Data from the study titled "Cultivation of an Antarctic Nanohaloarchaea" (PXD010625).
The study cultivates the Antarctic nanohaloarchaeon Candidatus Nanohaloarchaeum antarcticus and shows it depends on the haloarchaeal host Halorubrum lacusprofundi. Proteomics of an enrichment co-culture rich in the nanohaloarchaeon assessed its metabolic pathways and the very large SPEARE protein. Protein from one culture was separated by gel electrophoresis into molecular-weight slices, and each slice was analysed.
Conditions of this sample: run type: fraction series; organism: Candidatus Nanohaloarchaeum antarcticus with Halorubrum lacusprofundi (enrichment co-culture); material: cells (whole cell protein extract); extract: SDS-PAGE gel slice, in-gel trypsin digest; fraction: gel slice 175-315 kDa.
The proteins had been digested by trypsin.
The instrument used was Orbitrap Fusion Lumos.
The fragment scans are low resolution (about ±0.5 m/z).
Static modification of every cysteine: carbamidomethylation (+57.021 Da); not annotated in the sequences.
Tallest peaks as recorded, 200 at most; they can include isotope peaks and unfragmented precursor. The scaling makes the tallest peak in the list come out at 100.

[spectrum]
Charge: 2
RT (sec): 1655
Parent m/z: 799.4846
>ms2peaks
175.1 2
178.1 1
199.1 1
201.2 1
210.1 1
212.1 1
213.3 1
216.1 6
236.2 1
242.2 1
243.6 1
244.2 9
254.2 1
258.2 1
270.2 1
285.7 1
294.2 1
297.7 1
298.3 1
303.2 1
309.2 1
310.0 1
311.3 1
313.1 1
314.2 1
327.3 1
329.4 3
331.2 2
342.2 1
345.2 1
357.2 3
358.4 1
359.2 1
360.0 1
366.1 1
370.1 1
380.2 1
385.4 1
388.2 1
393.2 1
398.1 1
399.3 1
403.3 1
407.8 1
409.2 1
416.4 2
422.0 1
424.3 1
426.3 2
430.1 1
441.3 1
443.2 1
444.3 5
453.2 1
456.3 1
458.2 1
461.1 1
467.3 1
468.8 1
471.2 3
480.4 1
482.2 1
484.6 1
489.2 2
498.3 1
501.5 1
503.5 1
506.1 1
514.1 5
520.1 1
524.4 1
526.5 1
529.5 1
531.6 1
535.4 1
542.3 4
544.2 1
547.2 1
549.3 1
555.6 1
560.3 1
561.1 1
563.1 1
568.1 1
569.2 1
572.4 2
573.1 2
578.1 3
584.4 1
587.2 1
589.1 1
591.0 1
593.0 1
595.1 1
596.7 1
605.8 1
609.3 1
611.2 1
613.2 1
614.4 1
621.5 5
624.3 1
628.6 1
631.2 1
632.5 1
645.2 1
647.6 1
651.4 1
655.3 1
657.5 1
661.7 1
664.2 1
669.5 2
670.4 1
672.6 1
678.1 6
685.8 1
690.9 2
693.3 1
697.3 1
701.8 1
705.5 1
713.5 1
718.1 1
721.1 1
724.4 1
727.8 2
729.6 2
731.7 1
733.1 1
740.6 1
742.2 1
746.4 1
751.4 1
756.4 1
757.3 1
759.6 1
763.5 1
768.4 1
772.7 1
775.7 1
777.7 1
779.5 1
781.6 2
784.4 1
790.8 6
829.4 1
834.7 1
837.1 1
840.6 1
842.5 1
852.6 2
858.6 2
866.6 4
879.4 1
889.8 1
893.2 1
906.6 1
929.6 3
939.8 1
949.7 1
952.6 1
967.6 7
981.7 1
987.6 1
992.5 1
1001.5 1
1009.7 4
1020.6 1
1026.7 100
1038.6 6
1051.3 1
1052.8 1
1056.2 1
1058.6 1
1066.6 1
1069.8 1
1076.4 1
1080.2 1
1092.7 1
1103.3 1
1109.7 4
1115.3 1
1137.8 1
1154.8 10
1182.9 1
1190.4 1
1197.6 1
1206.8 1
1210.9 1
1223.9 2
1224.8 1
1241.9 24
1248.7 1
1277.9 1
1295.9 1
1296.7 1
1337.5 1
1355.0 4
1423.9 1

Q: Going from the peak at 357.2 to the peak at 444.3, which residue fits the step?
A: The two peaks differ by 87.1; this matches serine (S), residue mass 87.0.

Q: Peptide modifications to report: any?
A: The answer is no.

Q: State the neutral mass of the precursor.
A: 1596.955 Da, where the mass equals 2 times (m/z − 1.00728).

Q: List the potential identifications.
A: SGVISKPAETVLLKR
How sure: 99%

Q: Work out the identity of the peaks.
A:
  1026.7 y(9)
  1241.9 y(11)
  1154.8 y(10)
  244.2 b(3)
  790.8 precursor-H2O++
  678.1 y(12)++
  216.1 a(3)
  444.3 b(5)
  621.5 y(11)++
  514.1 y(9)++
  1355.0 y(12)
  1009.7 y(9)-NH3
  357.2 b(4)
  329.4 a(4)
  578.1 y(10)++
  929.6 y(8)
  358.4 b(4) M+1

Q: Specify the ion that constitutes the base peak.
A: m/z 1026.7 corresponds to y(9), i.e. the last 9 residues (PAETVLLKR), charge 1+.

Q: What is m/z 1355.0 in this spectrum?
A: Assignment for m/z 1355.0: y(12), i.e. the last 12 residues (ISKPAETVLLKR), charge 1+.

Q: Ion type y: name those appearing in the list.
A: y8, y9, y10, y11 and y12.

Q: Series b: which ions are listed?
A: b3, b4 and b5.